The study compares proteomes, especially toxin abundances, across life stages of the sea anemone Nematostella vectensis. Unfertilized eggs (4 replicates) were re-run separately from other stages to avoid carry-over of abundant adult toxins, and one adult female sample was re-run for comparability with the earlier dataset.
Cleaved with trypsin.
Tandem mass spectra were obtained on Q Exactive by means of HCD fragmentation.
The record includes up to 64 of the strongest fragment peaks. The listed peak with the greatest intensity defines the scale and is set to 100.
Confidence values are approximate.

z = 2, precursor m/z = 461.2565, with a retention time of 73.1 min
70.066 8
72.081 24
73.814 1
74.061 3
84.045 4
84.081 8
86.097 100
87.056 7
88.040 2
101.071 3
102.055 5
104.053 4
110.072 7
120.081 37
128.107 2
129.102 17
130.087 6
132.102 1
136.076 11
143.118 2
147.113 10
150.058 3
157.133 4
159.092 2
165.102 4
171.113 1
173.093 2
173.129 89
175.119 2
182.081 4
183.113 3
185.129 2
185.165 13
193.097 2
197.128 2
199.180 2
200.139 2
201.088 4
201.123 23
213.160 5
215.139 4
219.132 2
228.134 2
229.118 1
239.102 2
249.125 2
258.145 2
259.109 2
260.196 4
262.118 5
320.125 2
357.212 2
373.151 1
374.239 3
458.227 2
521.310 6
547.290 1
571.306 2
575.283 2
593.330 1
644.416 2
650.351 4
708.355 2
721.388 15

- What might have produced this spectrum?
  SLAEFNLK
Chance of being right: 0.99
Not ruled out: none close

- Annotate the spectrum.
  84.045 is Imm-E-H2O; 84.081 is Imm-K-NH3; 86.097 is Imm-L/I; 87.056 is Imm-N; 102.055 is Imm-E; 120.081 is Imm-F; 129.102 is y1-H2O; 130.087 is y1-NH3; 147.113 is y1; 157.133 is int. LA-CO; 173.093 is int. AE-CO; 173.129 is a2; 183.113 is b2-H2O; 185.129 is int. LA; 200.139 is int. NL-CO; 201.088 is int. AE; 201.123 is b2; 228.134 is int. NL; 260.196 is y2; 262.118 is int. FN; 357.212 is y3-NH3; 374.239 is y3; 521.310 is y4; 650.351 is y5; 721.388 is y6

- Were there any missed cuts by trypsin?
  No missed sites.

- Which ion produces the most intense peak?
  Ion: Imm-L/I. m/z: 86.097. Corresponds to the immonium ion of leucine or isoleucine.